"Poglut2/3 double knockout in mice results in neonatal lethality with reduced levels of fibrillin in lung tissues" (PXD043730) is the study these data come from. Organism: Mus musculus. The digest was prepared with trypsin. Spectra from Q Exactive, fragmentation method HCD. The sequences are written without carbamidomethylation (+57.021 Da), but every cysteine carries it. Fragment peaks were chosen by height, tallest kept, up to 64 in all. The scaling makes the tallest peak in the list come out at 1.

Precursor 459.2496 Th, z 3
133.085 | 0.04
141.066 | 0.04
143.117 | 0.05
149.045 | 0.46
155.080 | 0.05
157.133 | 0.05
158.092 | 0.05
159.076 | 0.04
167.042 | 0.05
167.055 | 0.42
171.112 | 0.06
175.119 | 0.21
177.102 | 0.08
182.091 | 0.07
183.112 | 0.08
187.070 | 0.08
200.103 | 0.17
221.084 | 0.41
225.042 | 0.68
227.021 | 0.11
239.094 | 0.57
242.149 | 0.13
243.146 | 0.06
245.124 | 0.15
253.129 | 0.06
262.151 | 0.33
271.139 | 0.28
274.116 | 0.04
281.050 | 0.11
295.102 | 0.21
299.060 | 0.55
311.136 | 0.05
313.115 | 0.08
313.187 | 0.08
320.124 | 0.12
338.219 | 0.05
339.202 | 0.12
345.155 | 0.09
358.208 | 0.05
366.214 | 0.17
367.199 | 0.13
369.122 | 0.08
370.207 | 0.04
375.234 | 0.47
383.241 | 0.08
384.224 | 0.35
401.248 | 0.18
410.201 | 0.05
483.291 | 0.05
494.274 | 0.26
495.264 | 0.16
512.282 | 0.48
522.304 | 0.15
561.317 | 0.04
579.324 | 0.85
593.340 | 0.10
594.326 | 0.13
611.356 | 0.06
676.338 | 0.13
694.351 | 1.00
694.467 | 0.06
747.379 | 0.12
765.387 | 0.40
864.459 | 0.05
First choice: QAALQVADGFISR (firm)
Modifications: none | Chemical formula: C60H98N18O19 | Mass error: +1.0 ppm | Matched intensity: 58% | Bonds covered: 11 of 12 | Taxon: Mus musculus
What each peak is:
143.117 internal VA-CO
158.092 y1-NH3
159.076 internal AD-CO
171.112 internal VA
175.119 y1
182.091 b2-H2O
187.070 internal AD
200.103 b2
242.149 internal LQ
243.146 a3
245.124 y2-NH3
253.129 b3-H2O
262.151 y2
271.139 b3
313.187 internal ALQ
320.124 internal DGF
358.208 y3-NH3
366.214 b4-H2O
367.199 b4-NH3
375.234 y3
384.224 b4
494.274 b5-H2O
512.282 b5
522.304 y4
561.317 y5-H2O
579.324 y5
593.340 b6-H2O
594.326 b6-NH3
611.356 b6
676.338 y6-H2O
694.351 y6
747.379 y7-H2O
765.387 y7
864.459 y8